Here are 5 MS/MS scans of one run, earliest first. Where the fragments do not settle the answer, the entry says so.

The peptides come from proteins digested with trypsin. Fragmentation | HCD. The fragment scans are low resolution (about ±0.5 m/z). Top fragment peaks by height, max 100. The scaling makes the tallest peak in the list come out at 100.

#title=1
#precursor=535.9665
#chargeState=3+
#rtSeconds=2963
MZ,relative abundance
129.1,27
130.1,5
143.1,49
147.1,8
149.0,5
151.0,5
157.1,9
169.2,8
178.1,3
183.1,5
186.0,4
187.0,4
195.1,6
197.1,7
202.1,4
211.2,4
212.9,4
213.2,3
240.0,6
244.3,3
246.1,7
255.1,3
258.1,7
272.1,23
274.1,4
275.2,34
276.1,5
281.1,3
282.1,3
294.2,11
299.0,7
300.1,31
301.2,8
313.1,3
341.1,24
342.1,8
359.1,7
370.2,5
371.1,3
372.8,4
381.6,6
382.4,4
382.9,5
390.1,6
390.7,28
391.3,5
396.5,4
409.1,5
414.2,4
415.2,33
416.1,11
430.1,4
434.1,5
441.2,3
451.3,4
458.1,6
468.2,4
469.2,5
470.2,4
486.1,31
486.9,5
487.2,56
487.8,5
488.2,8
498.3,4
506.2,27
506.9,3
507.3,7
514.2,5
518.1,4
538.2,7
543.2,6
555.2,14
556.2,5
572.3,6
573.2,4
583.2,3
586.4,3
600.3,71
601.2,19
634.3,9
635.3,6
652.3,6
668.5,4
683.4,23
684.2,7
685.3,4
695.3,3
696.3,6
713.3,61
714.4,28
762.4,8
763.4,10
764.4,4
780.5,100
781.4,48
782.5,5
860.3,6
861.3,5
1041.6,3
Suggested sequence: (+57.02)-IEDANLIPPVPDKK
Probability: 0.35
Other contenders: (+57.02)-LEDANLIPPVPDKK (prob. 0.35)
Mass alone cannot separate the I and L versions.
Explained peaks under the best match: 129.1 (y1-H2O or y2-H2O++); 143.1 (a1); 147.1 (y1); 272.1 (a2); 275.2 (y2); 294.2 (y5++); 300.1 (b2); 390.7 (y7++); 415.2 (b3); 416.1 (b3 iso1); 468.2 (b4-H2O); 486.1 (b4); 487.2 (y4); 583.2 (b5-NH3); 586.4 (y5); 600.3 (b5); 601.2 (b5 iso1); 683.4 (y6); 684.2 (y6 iso1); 695.3 (b6-H2O); 696.3 (b6-NH3); 713.3 (b6); 714.4 (b6 iso1); 763.4 (y7-NH3); 764.4 (y7-NH3 iso1); 780.5 (y7); 781.4 (y7 iso1)

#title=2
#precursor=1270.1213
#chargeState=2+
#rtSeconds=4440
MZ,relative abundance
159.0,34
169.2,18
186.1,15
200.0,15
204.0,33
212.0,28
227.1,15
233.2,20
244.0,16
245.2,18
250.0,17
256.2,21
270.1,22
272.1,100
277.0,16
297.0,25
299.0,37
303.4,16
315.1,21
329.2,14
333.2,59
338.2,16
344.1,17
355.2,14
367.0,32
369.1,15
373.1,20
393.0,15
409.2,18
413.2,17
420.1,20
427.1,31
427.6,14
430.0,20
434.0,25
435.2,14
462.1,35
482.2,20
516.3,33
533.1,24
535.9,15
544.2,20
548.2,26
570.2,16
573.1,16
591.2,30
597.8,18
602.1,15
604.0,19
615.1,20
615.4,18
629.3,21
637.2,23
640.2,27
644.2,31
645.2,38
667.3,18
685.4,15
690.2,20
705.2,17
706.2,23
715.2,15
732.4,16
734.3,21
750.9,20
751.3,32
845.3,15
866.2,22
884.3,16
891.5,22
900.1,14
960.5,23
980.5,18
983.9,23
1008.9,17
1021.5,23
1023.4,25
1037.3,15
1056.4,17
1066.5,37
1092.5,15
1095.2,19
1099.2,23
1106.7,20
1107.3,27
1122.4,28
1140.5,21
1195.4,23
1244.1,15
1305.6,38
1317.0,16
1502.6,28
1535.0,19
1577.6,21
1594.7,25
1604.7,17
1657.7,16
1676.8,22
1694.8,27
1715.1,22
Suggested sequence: TGLIPSNYVAEQAESIDNPLHEAA
Probability: 0.65
Explained peaks: 159.0 (b2); 244.0 (a3); 272.1 (b3); 409.2 (y4-H2O); 427.1 (y4); 482.2 (b5); 637.2 (y6); 734.3 (y7-NH3); 751.3 (y7); 866.2 (y8); 1066.5 (y10); 1195.4 (y11); 1577.6 (y15-NH3); 1594.7 (y15)

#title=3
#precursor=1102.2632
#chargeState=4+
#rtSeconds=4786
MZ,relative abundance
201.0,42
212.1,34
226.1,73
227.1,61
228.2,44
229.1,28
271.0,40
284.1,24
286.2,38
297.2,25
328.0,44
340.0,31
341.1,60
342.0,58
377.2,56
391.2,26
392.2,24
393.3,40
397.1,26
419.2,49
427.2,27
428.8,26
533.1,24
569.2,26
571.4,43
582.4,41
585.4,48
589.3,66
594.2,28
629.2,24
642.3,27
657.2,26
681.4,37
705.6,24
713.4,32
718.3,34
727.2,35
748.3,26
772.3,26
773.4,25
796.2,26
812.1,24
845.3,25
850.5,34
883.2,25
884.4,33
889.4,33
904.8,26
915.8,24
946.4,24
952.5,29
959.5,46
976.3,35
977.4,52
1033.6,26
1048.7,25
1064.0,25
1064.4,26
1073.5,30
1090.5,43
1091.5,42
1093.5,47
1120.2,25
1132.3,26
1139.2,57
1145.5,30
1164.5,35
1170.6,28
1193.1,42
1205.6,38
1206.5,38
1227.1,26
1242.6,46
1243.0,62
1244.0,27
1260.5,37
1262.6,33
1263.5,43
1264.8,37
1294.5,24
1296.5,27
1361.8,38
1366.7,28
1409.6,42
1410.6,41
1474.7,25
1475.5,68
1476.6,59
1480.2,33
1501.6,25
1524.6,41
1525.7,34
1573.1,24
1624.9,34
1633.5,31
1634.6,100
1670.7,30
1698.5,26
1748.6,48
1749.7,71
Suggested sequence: RPC(+57.02)FSDLTLDETYVPKPFDGESFTFH(+57.02)ADIC(+57.02)TLPDTEK
Probability: 0.20
Other contenders: RPC(+57.02)FSDLTLDETYVPKPFDGE(+57.02)SFTFHADIC(+57.02)TLPDTEK (prob. 0.10); RPC(+57.02)FSDLTLDETYVPKPFD(+57.02)GESFTFHADIC(+57.02)TLPDTEK (prob. 0.10)
The site of the modification is ambiguous.
Explained peaks under the best match: 226.1 (a2); 377.2 (y3); 397.1 (b3-NH3); 589.3 (y5); 718.3 (b12++); 946.4 (y8-NH3); 977.4 (b8); 1073.5 (b9-NH3); 1090.5 (b9); 1205.6 (b10); 1243.0 (y21++); 1262.6 (y11); 1475.5 (b25++); 1573.1 (b26++)

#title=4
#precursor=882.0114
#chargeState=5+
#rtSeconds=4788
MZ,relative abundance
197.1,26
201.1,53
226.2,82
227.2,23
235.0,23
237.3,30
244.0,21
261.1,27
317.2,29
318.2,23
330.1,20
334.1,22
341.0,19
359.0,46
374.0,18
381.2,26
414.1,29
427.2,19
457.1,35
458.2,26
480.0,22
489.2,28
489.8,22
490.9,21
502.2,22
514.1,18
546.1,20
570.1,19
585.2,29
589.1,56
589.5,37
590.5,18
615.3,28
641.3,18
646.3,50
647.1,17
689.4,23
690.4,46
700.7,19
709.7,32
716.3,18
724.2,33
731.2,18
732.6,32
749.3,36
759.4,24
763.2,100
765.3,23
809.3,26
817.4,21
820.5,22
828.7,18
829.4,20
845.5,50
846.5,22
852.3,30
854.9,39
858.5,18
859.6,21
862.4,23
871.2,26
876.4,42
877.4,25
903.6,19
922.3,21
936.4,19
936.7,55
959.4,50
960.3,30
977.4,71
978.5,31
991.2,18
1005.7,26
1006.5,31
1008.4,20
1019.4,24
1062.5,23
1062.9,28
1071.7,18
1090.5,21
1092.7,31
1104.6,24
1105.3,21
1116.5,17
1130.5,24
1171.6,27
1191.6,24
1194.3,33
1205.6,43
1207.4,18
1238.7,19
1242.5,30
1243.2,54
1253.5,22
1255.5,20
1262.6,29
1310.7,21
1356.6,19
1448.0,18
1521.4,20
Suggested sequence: unknown

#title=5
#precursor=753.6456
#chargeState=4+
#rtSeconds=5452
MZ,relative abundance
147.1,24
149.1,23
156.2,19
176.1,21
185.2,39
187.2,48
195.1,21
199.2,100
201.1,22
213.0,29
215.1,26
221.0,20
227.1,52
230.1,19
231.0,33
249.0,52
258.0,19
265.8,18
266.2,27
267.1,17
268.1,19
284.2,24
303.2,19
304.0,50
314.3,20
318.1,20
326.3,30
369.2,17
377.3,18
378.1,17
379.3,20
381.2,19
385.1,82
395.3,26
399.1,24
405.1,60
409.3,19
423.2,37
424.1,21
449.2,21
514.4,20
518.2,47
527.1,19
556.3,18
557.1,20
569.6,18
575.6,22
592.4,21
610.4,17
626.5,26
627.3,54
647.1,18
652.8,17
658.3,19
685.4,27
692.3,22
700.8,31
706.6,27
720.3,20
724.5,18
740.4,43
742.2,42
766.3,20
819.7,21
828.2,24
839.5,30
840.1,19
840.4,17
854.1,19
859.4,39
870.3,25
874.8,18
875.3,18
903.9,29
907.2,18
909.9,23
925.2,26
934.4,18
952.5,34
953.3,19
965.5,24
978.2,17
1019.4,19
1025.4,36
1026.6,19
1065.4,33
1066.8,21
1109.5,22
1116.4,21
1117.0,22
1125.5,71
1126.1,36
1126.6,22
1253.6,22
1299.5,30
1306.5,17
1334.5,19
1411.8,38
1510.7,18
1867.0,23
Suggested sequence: SSFTILLSNTETHEEKEILVLLEHQT
Probability: 0.90
Modifications: none
Mass error: +1.1 ppm
Intensity explained: 26%
Residues whose order the peaks leave open: S1-T4, S8-N9, T10-T12, H13-I18, L22-E23, H24-T26
Explained peaks: 147.1 (a2); 230.1 (y2-H2O); 231.0 (y2-NH3); 304.0 (b3-H2O); 314.3 (y5++); 385.1 (y3); 405.1 (b4-H2O); 423.2 (b4); 518.2 (b5-H2O); 627.3 (y5); 740.4 (y6); 839.5 (y7); 859.4 (y14++); 909.9 (y15++ or b16++); 952.5 (y8); 1025.4 (y17++); 1125.5 (y19++)